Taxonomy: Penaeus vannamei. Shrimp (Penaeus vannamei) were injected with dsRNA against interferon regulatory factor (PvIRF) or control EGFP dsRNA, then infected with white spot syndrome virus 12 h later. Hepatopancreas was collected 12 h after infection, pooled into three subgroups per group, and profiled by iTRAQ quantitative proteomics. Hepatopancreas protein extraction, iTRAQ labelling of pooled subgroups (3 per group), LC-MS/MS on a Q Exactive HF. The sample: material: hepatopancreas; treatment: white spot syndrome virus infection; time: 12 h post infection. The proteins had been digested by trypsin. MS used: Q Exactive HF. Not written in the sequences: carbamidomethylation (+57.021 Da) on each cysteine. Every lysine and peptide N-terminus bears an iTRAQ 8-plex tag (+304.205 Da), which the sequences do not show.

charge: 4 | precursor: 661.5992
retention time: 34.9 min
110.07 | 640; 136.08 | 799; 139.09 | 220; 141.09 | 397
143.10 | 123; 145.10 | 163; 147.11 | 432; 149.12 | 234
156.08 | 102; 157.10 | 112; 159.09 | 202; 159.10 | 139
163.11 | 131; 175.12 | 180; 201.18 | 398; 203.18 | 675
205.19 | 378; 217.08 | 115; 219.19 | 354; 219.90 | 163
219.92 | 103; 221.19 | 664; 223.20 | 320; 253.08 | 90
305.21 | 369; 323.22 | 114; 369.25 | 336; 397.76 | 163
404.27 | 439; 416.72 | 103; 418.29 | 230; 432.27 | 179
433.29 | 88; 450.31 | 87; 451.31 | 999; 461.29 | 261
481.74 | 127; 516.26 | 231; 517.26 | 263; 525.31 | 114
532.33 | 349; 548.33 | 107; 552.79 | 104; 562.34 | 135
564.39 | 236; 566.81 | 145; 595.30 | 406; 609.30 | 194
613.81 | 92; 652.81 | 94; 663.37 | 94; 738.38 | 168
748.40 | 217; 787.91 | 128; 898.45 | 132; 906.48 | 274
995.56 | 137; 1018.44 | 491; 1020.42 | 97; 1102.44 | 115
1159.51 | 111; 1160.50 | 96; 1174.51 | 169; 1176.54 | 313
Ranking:
* VGATDTGYVDVEHGSESALK (almost certain)
Formula: C100[13C]14H183N29[15N]2O40
Theoretical neutral mass: 2642.3649 Da
Precursor mass error: +1.1 ppm
Bonds covered: 11 of 19
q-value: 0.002
Measured neutral mass: 2642.368 Da
Residues the ladder does not order: T4-D5, T6-G7, D10-E12, G14-A18
Explained peaks: immonium H = 110.07; immonium Y = 136.08; intact tag = 305.21; b1 = 404.27; y1 = 451.31; b2 = 461.29; b3 = 532.33; y2 = 564.39; y8++ = 566.81; y11++ = 738.38; b5 = 748.40; y12++ = 787.91; b7 = 906.48; y7 = 995.56